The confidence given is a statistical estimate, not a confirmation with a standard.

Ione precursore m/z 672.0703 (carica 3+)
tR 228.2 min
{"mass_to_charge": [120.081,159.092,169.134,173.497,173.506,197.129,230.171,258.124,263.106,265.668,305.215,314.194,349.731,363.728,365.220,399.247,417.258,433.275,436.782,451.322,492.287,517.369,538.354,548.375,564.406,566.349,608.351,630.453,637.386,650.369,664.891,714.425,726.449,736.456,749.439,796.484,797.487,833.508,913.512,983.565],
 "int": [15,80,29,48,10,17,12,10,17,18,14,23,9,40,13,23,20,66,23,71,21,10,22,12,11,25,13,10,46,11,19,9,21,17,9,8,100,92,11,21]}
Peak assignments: 451.322 = y1 | 566.349 = y2 | 637.386 = y3 | 736.456 = y4 | 833.508 = y5 | 417.258 = y5^2 | 433.275 = b1 | 726.449 = b4 | 797.487 = b5 | 983.565 = b6 | 169.134 = internal-PV-CO | 197.129 = internal-PV | 258.124 = internal-AW | 365.220 = internal-PPVA | 650.369 = internal-PPVAWV | 159.092 = immonium W | 305.215 = cleaved tag
Peptide call: [+304.2071]-QPPVAWVVPVADK[+304.2071]
Estimated confidence: 99%
Bonds covered: 9 of 12 | Organism: Mus musculus | Order not shown by the fragments: P2-V4

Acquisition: Organism(s): Mus musculus. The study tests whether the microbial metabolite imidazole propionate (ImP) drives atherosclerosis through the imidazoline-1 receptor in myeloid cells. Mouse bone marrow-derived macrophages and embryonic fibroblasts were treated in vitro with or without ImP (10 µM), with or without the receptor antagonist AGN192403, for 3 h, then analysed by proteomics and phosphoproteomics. Protein cleavage by trypsin. The instrument was Orbitrap Fusion, and the fragmentation method was HCD.